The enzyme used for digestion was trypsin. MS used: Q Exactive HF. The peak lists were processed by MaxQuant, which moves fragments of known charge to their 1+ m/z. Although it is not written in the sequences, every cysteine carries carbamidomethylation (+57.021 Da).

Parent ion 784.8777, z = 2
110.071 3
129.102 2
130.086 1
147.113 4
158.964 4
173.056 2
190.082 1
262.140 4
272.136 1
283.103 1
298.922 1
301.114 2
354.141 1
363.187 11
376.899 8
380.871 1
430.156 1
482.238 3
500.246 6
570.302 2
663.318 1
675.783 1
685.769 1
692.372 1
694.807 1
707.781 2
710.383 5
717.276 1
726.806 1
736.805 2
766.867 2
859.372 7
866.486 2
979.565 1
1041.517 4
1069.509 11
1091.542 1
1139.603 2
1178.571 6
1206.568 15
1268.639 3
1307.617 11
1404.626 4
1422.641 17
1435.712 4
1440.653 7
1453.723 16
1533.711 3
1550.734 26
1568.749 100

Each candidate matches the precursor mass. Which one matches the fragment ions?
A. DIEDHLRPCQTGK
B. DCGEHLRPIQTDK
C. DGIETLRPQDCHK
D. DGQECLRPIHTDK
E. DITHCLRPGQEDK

DGQECLRPIHTDK, labeled D. The counts of b and y ions that match are 3 for A, 7 for B, 4 for C, 19 for D and 6 for E.

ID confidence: secure
What each peak is: immonium H (110.071) | y1-H2O (129.102) | y1-NH3 (130.086) | y1 (147.113) | b2 (173.056) | y2 (262.140) | b3-H2O (283.103) | b3 (301.114) | internal-HTD (354.141) | y3 (363.187) | b4 (430.156) | y4-H2O (482.238) | y4 (500.246) | y9 2+ (570.302) | y6-H2O (692.372) | y6 (710.383) | b7 (859.372) | y7 (866.486) | y8 (979.565) | a9 (1041.517) | b9 (1069.509) | y9 (1139.603) | a10 (1178.571) | b10 (1206.568) | y10 (1268.639) | b11 (1307.617) | b12-H2O (1404.626) | b12 (1422.641) | y12-H2O (1435.712) | y12 (1453.723) | precursor (1568.749)